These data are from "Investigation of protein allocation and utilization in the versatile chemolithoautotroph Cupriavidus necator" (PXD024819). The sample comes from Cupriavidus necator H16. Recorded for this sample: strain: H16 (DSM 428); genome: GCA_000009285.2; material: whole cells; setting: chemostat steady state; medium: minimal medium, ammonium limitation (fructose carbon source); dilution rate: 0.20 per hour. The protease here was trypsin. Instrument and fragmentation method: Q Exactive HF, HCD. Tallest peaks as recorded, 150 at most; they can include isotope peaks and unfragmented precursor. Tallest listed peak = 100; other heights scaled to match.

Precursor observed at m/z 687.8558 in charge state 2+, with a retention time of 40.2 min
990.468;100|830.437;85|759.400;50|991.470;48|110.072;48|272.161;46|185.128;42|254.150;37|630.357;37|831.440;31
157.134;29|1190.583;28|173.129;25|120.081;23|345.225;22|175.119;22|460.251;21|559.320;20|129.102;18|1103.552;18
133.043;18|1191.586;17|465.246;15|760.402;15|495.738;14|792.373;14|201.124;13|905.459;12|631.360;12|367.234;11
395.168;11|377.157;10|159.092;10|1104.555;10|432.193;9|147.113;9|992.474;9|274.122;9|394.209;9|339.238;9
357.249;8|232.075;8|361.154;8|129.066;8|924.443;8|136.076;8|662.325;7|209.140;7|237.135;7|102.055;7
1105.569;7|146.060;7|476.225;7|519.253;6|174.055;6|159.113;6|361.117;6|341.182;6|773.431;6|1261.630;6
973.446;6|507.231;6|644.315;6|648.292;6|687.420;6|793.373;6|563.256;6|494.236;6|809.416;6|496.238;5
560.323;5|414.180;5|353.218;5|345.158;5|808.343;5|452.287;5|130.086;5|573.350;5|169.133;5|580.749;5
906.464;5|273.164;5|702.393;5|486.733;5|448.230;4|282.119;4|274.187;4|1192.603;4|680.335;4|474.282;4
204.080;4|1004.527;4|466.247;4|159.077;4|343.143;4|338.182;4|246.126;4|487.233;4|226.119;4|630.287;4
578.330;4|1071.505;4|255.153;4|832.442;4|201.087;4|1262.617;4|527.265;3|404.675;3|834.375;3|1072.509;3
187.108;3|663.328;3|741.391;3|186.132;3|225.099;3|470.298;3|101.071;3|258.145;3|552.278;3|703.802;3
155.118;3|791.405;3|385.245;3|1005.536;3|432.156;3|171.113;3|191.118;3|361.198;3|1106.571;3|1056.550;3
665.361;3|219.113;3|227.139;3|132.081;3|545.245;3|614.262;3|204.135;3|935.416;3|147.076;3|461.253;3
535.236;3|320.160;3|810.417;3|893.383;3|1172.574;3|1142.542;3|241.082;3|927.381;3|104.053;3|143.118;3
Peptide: LASLC(cam)AEAVDAVR
P(correct): 0.99
PTMs: carbamidomethylation on C5
Theoretical neutral mass: 1373.6973 Da
Precursor error: -0.2 ppm
Intensity explained: 65%
Bonds covered: 12 of 12
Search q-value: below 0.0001
Source protein: Glutamate synthase [NADPH] large chain (gltB1, Q0K672)
Neutral mass: 1373.697 Da
Stretches of unproven order: none
Peak identities: 102.055 (imm E) | 133.043 (imm C(cam)) | 143.118 (int. AV-CO) | 157.134 (a2) | 159.077 (int. AS) | 171.113 (int. AV) | 173.129 (int. SL-CO) | 175.119 (y1) | 185.128 (b2) | 186.132 (b2 isotope) | 201.087 (int. AE) | 201.124 (int. SL) | 204.080 (int. C(cam)A-CO) | 232.075 (int. C(cam)A) | 246.126 (int. LC(cam)-CO) | 254.150 (b3-H2O) | 255.153 (b3-H2O isotope) | 272.161 (b3) | 273.164 (b3 isotope) | 274.122 (int. LC(cam)) | 274.187 (y2) | 343.143 (int. SLC(cam)-H2O) | 345.158 (int. LC(cam)A) | 345.225 (y3) | 357.249 (a4) | 361.117 (int. C(cam)AE) | 361.154 (int. SLC(cam)) | 367.234 (b4-H2O) | 385.245 (b4) | 432.156 (int. C(cam)AEA) | 432.193 (int. ASLC(cam)) | 460.251 (y4) | 461.253 (y4 isotope) | 486.733 (y9-H2O²⁺) | 487.233 (y9-H2O²⁺ isotope) | 495.738 (y9²⁺) | 496.238 (y9²⁺ isotope) | 527.265 (b5-H2O) | 552.278 (y10²⁺) | 559.320 (y5) | 560.323 (y5 isotope) | 630.357 (y6) | 631.360 (y6 isotope) | 741.391 (y7-H2O) | 759.400 (y7) | 760.402 (y7 isotope) | 830.437 (y8) | 831.440 (y8 isotope) | 832.442 (y8 2nd isotope) | 973.446 (y9-NH3) | 990.468 (y9) | 991.470 (y9 isotope) | 992.474 (y9 2nd isotope) | 1103.552 (y10) | 1104.555 (y10 isotope) | 1105.569 (y10 2nd isotope) | 1106.571 (y10 3rd isotope) | 1172.574 (y11-H2O) | 1190.583 (y11) | 1191.586 (y11 isotope) | 1261.630 (y12)